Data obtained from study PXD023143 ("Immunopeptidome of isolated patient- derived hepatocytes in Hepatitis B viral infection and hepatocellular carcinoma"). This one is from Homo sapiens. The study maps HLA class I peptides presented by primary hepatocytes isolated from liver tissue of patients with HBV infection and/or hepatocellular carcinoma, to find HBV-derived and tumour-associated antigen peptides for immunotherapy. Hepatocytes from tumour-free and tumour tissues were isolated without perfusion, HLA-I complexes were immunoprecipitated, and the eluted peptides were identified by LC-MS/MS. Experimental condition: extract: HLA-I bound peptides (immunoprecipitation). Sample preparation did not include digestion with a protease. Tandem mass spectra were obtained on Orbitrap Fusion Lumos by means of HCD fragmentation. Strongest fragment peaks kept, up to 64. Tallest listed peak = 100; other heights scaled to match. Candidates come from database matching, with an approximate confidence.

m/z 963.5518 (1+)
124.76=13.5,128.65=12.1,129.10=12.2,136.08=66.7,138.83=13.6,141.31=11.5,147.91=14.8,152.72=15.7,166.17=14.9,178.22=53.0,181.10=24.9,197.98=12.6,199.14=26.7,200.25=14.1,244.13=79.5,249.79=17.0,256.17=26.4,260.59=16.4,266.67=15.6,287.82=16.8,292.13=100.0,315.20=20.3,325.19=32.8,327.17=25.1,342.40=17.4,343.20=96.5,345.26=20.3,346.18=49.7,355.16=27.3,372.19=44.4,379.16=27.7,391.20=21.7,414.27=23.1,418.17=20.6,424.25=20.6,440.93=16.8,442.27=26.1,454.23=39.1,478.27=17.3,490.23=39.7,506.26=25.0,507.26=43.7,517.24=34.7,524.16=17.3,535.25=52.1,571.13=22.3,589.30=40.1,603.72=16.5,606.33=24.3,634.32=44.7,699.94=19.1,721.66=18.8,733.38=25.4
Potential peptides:
1. YQSGVVVLV	firm, 98%
Modifications: none | Molecular formula: C45H74N10O13 | Precursor error: +0.9 ppm | Share of listed intensity explained: 43% | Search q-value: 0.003 | Protein: Succinate dehydrogenase cytochrome b560 subunit, mitochondrial (SDHC, Q99643) | Location: 149-157 | Observed mass: 962.545 Da
Fragment annotation:
136.08 → immonium Y
244.13 → int. SGV
256.17 → int. GVV
292.13 → b2
343.20 → int. SGVV
372.19 → int. QSGV
379.16 → b3
418.17 → b4-H2O
507.26 → a5
517.24 → b5-H2O
535.25 → b5
634.32 → b6
733.38 → b7